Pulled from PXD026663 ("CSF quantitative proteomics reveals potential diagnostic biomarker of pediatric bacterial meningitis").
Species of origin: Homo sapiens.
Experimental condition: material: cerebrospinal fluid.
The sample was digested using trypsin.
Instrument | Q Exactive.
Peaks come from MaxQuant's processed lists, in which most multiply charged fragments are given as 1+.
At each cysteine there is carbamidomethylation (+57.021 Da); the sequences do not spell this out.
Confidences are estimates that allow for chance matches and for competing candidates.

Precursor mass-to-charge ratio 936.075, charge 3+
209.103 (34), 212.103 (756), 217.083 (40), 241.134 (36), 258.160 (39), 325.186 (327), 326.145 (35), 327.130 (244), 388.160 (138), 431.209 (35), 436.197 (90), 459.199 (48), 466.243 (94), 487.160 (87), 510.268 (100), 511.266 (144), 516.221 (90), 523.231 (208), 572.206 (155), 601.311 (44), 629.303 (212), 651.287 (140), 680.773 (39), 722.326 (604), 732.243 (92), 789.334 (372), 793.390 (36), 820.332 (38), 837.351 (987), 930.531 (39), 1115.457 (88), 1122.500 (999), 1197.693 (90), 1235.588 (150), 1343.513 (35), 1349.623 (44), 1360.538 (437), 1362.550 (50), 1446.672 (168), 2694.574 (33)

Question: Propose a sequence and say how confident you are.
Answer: YSHAGICPNDMNPNLWVDAQSTCR
Match probability: 0.99

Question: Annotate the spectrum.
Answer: 209.103 int(HA), 212.103 int(PN), 325.186 int(PNL), 326.145 y5++, 327.130 int(PND), 388.160 b3, 436.197 y3, 459.199 b4, 487.160 int(CPND), 511.266 int(PNLW), 516.221 b5, 523.231 y4, 601.311 a6, 629.303 b6, 651.287 y5, 680.773 b12++, 722.326 y6, 789.334 b7, 820.332 y7-NH3, 837.351 y7, 1115.457 b10, 1122.500 y9, 1235.588 y10, 1343.513 b12-NH3, 1349.623 y11, 1360.538 b12, 1446.672 y12

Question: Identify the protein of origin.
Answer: WAP, Kazal, immunoglobulin, Kunitz and NTR domain-containing protein 2 (WFIKKN2, Q8TEU8), residues 40 to 63.